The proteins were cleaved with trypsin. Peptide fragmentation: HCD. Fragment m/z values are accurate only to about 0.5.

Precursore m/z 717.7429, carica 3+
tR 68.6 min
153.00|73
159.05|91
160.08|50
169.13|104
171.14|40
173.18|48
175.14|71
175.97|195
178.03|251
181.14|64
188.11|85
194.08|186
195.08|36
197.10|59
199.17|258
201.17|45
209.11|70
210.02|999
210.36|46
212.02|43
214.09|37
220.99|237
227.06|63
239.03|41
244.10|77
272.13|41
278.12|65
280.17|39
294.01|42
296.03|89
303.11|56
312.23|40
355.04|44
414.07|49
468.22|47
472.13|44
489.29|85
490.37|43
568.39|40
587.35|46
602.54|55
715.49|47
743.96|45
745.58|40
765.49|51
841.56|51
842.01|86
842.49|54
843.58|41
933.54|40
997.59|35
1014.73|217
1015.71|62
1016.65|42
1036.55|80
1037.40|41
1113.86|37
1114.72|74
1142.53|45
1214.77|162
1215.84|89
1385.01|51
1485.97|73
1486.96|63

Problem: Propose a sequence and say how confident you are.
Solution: LIQDPVTGLTVNGQIIGEKR
Assignment confidence: confident, 99%
Alternative assignments: none

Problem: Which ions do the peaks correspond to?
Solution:
175.14,y1
489.29,y4
602.54,y5
715.49,y6
1014.73,y9
1113.86,y10
1214.77,y11
1385.01,y13
1485.97,y14
841.56,y16++
997.59,y9-NH3
199.17,a2
1015.71,y9 isotope
1215.84,y11 isotope
1486.96,y14 isotope

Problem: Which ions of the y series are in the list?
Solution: y1, y4, y5, y6, y9, y10, y11, y13, y14 and y16.

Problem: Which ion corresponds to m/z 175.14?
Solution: The ion observed at m/z 175.14 is y1. It represents the last residue (R), charge 1+.